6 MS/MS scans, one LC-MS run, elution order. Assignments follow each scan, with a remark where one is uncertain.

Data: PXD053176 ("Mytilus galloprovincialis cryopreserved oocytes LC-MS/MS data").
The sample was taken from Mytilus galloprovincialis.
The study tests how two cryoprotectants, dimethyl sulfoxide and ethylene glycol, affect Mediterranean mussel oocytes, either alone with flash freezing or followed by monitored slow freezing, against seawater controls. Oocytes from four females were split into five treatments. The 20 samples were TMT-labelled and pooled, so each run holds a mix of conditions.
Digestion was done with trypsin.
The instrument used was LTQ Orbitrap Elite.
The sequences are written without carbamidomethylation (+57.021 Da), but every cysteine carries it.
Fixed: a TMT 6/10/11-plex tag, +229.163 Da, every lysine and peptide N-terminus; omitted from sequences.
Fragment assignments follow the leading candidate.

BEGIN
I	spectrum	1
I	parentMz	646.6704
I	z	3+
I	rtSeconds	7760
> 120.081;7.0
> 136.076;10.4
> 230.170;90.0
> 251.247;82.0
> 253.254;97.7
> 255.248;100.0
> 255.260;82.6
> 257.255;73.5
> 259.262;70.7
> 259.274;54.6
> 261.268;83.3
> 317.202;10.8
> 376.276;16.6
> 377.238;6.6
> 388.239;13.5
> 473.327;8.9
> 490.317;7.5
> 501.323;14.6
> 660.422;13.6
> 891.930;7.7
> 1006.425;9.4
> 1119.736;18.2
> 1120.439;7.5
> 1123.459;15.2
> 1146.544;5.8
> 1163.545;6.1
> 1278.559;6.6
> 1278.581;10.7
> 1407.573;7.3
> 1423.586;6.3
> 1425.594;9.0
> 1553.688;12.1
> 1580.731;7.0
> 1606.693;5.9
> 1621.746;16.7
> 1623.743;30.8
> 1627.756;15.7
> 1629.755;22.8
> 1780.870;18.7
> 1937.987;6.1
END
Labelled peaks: 376.276 y1 +K, 490.317 y2 +N, 660.422 y4 +AV, 317.202 b1 +S, 388.239 b2 +A, 501.323 b3 +L, 1163.545 b8, 1278.581 b9 +D, 473.327 a3, 1937.987 prec, 120.081 immonium F, 136.076 immonium Y, 230.170 whole tag
Rank 1: SALYQSFDDAVNK and a sodium ion in place of a proton (+21.982 Da), position not fixed by the fragments [40%]

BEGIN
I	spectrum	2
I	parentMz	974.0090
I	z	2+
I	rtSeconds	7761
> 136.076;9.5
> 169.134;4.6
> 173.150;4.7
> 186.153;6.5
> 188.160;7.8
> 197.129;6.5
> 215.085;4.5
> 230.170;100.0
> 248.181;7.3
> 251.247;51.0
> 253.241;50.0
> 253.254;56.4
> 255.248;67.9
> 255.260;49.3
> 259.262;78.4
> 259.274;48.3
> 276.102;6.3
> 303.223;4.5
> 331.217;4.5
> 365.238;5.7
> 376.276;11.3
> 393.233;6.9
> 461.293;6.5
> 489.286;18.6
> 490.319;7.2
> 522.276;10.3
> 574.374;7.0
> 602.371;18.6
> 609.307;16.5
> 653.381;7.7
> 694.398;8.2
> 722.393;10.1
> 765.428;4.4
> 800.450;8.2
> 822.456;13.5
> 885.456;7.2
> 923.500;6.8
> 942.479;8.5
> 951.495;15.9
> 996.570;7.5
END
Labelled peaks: 276.102 y2 +PC, 393.233 b1 +Y, 522.276 b2 +E, 609.307 b3 +S, 722.393 b4 +L, 885.456 b5 +Y, 942.479 b6 +G, 365.238 a1, 694.398 a4, 136.076 immonium Y, 230.170 whole tag
Rank 1: YESLYGPQFKPC [75%]

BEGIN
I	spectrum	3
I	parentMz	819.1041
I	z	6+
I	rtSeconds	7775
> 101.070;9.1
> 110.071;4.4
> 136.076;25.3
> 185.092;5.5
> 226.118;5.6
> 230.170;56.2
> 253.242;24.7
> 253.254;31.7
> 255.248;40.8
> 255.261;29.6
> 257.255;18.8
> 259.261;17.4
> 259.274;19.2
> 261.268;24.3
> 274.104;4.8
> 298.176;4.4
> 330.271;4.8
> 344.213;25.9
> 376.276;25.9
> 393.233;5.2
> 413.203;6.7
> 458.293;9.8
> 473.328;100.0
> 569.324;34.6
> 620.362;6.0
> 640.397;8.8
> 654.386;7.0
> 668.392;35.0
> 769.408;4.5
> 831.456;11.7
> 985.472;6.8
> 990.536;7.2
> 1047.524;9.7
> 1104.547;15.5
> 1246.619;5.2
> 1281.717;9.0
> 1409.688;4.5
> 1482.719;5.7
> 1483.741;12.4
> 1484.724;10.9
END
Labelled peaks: 376.276 y1 +K, 473.328 y2 +P, 620.362 y3 +M[Oxidation], 344.213 b1 +N, 569.324 b3 +PQ, 668.392 b4 +V, 831.456 b5 +Y, 1047.524 b7 +TN[Deamidated], 1104.547 b8 +G, 640.397 a4, 185.092 PS internal, 226.118 PQ internal, 274.104 TN[Deamidated]G internal, 298.176 PSL internal, 413.203 PSLD internal, 101.070 immonium Q, 110.071 immonium H, 136.076 immonium Y, 230.170 whole tag
Rank 1: NPQVYTN[Deamidated]GLQADVHDKPDQLEKPLTMQPSLDQM[Oxidation]PK [80%]; NPQVYTN[Deamidated]GLQADVHDKPDQLEKPLTM[Oxidation]QPSLDQMPK [5%]
The peaks do not settle the modification site.
From protein: Vitellogenin (MGAL_10B083961, A0A8B6F3S5) | Protein positions: 311-345

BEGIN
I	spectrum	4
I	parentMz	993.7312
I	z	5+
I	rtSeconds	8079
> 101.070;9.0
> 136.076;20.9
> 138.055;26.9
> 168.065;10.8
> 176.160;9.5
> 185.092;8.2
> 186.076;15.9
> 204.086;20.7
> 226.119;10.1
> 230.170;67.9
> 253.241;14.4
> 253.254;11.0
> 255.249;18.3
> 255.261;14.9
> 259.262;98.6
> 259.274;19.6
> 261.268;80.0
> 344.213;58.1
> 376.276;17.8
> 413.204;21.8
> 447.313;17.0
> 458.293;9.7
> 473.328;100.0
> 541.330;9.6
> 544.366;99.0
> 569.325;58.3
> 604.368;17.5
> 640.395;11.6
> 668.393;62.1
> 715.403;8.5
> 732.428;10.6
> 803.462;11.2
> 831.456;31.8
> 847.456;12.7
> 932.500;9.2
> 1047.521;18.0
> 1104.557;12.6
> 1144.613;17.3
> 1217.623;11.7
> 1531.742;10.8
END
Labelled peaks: 376.276 y1 +K, 473.328 y2 +P, 544.366 y3 +A, 344.213 b1 +N, 136.076 immonium Y, 230.170 whole tag
Rank 1: NSGTIIVGVEELSSCKLGMGMVFCVKNLDNPMSYAPK selected as M+2 [50%]; PEDM[Oxidation]KMDRPAFKITATNPGSDIAAEYAAAMAVGSMVFK [10%]
The fragments do not clearly separate these candidates.

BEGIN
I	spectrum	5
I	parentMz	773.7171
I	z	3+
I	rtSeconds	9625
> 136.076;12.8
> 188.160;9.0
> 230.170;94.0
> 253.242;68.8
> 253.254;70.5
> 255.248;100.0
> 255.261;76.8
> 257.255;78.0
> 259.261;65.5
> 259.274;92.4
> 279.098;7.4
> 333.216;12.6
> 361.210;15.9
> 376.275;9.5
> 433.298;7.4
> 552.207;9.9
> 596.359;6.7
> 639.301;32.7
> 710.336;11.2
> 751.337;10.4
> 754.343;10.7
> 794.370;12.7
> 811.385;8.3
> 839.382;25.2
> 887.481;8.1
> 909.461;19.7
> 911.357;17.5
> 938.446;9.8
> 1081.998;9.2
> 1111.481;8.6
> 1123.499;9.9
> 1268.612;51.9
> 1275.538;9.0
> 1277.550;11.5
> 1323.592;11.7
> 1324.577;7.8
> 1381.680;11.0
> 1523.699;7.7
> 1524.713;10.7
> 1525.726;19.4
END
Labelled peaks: 376.275 y1 +K, 433.298 y2 +G, 596.359 y3 +Y, 887.481 y5 +YQ, 1268.612 y8 +PFD[Cation:Na], 361.210 b1 +M, 639.301 b3 +YD, 710.336 b4 +A, 839.382 b5 +E, 938.446 b6 +V, 333.216 a1, 811.385 a5, 136.076 immonium Y, 230.170 whole tag
Rank 1: MYDAEVIPFDYQYGK with a sodium ion in place of a proton (+21.982 Da) (unlocalised) [90%]
From protein: Vitellogenin (MGAL_10B083961, A0A8B6F3S5) | Protein positions: 1049-1063

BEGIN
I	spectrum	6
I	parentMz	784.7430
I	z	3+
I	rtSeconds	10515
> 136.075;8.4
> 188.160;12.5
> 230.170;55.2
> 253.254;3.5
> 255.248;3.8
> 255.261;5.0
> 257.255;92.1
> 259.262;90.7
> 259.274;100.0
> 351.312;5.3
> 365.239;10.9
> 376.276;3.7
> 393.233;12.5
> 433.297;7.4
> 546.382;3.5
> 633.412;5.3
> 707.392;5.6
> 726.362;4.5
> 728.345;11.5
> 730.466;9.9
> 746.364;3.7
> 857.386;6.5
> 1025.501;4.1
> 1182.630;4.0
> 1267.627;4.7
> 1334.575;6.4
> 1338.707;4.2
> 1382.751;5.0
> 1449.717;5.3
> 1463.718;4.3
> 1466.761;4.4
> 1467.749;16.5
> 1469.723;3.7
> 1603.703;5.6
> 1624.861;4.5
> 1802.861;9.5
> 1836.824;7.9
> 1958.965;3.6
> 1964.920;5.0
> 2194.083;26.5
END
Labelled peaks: 376.276 y1 +K, 433.297 y2 +G, 546.382 y3 +L, 633.412 y4 +S, 730.466 y5 +P, 1182.630 y9, 1382.751 y11 +SL, 393.233 b1 +Y, 728.345 b4 +YGD, 857.386 b5 +E, 365.239 a1, 136.075 immonium Y, 230.170 whole tag
Rank 1: YYGDELSLGLEMPSLGK and a sodium ion in place of a proton (+21.982 Da), position not fixed by the fragments [75%]